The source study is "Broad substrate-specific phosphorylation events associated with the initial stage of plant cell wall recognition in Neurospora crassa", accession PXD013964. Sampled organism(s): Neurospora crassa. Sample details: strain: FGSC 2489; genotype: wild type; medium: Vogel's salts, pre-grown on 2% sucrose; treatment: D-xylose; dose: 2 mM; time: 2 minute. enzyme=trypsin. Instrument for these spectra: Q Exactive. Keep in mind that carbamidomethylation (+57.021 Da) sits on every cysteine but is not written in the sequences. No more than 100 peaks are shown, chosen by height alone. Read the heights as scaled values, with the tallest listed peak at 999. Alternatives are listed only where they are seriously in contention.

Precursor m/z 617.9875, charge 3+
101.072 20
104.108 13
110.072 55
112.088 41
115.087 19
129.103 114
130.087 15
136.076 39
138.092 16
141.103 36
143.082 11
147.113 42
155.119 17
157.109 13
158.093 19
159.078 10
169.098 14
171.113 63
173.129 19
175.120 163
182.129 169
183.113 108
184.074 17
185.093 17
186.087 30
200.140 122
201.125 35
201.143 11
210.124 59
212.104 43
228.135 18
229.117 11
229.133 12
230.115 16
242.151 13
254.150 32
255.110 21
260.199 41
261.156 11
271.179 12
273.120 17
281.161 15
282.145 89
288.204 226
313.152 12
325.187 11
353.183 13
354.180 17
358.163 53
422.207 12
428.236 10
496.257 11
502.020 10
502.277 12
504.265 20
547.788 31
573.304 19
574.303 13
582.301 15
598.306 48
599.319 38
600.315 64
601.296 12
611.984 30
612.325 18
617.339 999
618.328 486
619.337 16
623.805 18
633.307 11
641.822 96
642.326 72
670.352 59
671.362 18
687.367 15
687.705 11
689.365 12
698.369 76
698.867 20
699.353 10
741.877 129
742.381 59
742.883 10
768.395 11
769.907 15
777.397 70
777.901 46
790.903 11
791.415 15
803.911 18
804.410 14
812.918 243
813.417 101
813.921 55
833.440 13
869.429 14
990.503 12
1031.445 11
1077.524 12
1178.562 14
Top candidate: QVAASLSTSGTTTTTNRR
Confidence: very high, 99%
Could also be: nothing close
Molecular formula: C73H130N26O30; Theoretical neutral mass: 1850.9446 Da; Cleavages seen: 9 of 17; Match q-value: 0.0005; Protein match: Threonine dehydratase catabolic (NCU03607, Q1K7R8); Precursor neutral mass: 1850.941 Da; Stretches of unproven order: Q1-V2, G10-R17
Interpreted peaks:
101.07: a1
112.09: R-NH3 immonium
115.09: internal AA-CO
143.08: internal AA
157.11: y1-H2O
158.09: y1-NH3
159.08: internal AS
171.11: internal VA
173.13: internal SL-CO
175.12: y1
183.11: internal SL-H2O
200.14: a2
201.13: internal SL
201.14: a2 isotope
210.12: b2-H2O
212.10: internal AAS-H2O
228.14: b2
230.12: internal AAS
242.15: internal VAA
271.18: a3
281.16: b3-H2O
282.15: b3-NH3
353.18: b4-NH3
428.24: y3-NH3
504.27: y9²⁺
547.79: y10²⁺
598.31: y11²⁺
611.98: precursor-H2O³⁺
633.31: y12-NH3²⁺
641.82: y12²⁺
642.33: y12²⁺ isotope
689.37: y13-H2O²⁺
698.37: y13²⁺
698.87: y13²⁺ isotope
741.88: y14²⁺
742.38: y14²⁺ isotope
742.88: y14²⁺ 2nd isotope
768.40: y15-H2O²⁺
777.40: y15²⁺
777.90: y15²⁺ isotope
803.91: y16-H2O²⁺
804.41: y16-H2O²⁺ isotope
812.92: y16²⁺
813.42: y16²⁺ isotope
813.92: y16²⁺ 2nd isotope
990.50: y9-NH3
1077.52: y10-NH3
1178.56: y11-NH3